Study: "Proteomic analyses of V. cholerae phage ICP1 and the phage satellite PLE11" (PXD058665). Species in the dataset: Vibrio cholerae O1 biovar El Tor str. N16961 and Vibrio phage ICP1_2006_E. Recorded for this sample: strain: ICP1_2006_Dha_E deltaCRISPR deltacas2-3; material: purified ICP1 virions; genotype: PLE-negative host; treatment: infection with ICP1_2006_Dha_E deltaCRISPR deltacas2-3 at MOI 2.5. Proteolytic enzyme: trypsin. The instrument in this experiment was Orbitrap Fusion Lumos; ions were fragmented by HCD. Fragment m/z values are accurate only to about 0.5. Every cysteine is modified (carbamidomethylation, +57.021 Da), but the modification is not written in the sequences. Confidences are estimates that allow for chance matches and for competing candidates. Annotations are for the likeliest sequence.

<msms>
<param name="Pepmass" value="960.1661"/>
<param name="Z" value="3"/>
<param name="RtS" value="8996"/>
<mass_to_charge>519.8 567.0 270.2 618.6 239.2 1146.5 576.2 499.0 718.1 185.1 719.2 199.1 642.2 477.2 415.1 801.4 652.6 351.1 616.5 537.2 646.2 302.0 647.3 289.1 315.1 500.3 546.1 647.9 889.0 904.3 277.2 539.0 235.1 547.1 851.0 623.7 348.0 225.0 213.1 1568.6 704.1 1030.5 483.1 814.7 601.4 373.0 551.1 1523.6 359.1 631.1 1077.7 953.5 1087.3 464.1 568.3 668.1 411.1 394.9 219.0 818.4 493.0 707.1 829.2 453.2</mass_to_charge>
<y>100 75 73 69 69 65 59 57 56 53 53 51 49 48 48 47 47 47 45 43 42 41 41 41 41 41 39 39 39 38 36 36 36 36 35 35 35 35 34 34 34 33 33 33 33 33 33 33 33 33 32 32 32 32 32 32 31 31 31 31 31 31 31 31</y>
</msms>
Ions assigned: 289.1 (y3+), 576.2 (y6+), 647.3 (y7+), 642.2 (y14++)
Interpretation: LSM(+31.99)ESVLVTVTATMTHGSALVAAGTEAAK (confidence 30%); else LSMESVLVTVTATM(+31.99)THGSALVAAGTEAAK (confidence 5%)